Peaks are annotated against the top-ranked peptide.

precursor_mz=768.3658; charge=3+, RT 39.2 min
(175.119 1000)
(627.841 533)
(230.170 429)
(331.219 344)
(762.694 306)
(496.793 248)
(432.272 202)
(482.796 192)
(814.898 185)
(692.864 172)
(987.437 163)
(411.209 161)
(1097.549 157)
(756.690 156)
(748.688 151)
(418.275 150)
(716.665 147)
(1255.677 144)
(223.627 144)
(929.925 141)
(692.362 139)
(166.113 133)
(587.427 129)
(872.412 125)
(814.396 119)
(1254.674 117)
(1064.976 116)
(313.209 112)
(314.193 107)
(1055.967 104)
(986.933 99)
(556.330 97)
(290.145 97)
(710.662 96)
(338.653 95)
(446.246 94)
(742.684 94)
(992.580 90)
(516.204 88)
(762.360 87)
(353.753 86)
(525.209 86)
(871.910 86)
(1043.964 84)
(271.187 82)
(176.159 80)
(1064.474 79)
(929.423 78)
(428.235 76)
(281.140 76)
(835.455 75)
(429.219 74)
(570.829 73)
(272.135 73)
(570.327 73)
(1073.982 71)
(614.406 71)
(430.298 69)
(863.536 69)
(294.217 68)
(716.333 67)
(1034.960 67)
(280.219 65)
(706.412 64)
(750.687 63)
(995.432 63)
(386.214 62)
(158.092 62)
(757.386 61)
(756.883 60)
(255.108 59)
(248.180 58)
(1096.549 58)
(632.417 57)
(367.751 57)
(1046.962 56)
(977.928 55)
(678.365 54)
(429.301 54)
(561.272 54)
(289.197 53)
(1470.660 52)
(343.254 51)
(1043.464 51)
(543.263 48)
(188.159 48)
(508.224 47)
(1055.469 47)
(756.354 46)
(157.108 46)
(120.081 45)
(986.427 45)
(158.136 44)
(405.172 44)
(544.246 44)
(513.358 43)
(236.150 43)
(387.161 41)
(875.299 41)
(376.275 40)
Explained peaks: 175.119 is y1; 331.219 is y2; 166.113 is y2++; 446.246 is y3; 223.627 is y3++; 561.272 is y4; 281.140 is y4++; 338.653 is y5++; 525.209 is y8++; 587.427 is b1; 294.217 is b1++; 367.751 is b2++; 863.536 is b3; 432.272 is b3++; 992.580 is b4; 496.793 is b4++; 570.327 is b5++; 1254.674 is b6; 627.841 is b6++; 692.362 is b7++; 756.883 is b8++; 814.396 is b9++; 871.910 is b10++; 929.423 is b11++; 986.933 is b12++; 1064.976 is b13++; 157.108 is y1-H2O; 158.092 is y1-NH3; 313.209 is y2-H2O; 314.193 is y2-NH3; 428.235 is y3-H2O; 429.219 is y3-NH3; 543.263 is y4-H2O; 544.246 is y4-NH3; 272.135 is y4-H2O++; 387.161 is y6-H2O++; 516.204 is y8-H2O++; 977.928 is b12-H2O++; 762.360 is p-H2O+++; 762.694 is p-NH3+++; 120.081 is imm. F; 230.170 is cleaved tag; 570.829 is b5++ isotope; 692.864 is b7++ isotope; 757.386 is b8++ isotope; 814.898 is b9++ isotope; 872.412 is b10++ isotope; 929.925 is b11++ isotope; 987.437 is b12++ isotope; 1255.677 is b6 isotope
Best candidate: [+229.1629]-K[+229.1629]FEEFDEEDDDDRR
Estimated confidence: 99%
Alternatives: none close
Modifications: a TMT 6/10/11-plex tag on the N-terminus and a TMT 6/10/11-plex tag on K1
Chemical formula: C92[13C]8H149N23[15N]2O37
Monoisotopic mass: 2302.0755 Da
Intensity explained: 65%
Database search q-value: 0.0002
Taxon: Drosophila melanogaster
Measured neutral mass: 2302.076 Da
Stretches of unproven order: none

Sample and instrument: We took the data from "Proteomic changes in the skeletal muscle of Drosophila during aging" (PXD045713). The sample material stems from Drosophila melanogaster. The sample: run type: fraction series; strain: w1118; material: thorax (skeletal muscle), male; mixed conditions: age 1 week and 8 weeks; fraction: 1. The proteins had been digested by trypsin. Note that the data were acquired on Orbitrap Fusion with HCD fragmentation.